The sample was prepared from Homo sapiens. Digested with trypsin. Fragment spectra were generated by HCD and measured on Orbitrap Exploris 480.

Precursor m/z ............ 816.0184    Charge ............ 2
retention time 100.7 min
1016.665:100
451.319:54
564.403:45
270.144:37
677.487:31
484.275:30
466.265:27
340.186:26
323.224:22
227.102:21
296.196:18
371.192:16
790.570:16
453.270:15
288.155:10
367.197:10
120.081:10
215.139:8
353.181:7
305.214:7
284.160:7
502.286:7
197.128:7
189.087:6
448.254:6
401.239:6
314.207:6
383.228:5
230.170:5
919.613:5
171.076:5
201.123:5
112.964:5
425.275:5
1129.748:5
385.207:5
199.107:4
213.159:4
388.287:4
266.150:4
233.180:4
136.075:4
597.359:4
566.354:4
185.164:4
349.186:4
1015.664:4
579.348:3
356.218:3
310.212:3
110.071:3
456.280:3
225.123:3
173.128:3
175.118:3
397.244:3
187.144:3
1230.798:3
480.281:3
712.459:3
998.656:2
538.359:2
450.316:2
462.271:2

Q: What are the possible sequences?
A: STVLTIPEIIIK(+304.21)
Confidence: 0.99

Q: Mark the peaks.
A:
| m/z | ion |
|---|---|
| 1016.665 | y6 |
| 451.319 | y1 |
| 564.403 | y2 |
| 270.144 | b3-18 |
| 677.487 | y3 |
| 484.275 | b5-18 |
| 340.186 | int(IPE) |
| 227.102 | int(PE) |
| 296.196 | int(TVL-18) |
| 790.570 | y4 |
| 453.270 | int(IPEI) |
| 288.155 | b3 |
| 215.139 | int(LT) |
| 305.214 | whole tag |
| 502.286 | b5 |
| 197.128 | int(LT-18) |
| 189.087 | b2 |
| 401.239 | b4 |
| 314.207 | int(TVL) |
| 383.228 | b4-18 |
| 919.613 | y5 |
| 171.076 | b2-18 |
| 201.123 | int(TV) |
| 425.275 | int(LTIP) |
| 1129.748 | y7 |
| 199.107 | int(PE-28) |
| 213.159 | int(VL) |
| 597.359 | b6-18 |
| 566.354 | int(PEIII) |
| 185.164 | int(VL-28) |
| 356.218 | int(EII) |
| 173.128 | int(TV-28) |
| 187.144 | int(LT-28) |
| 1230.798 | y8 |
| 998.656 | y6-18 |

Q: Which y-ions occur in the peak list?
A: y1, y2, y3, y4, y5, y6, y7 and y8.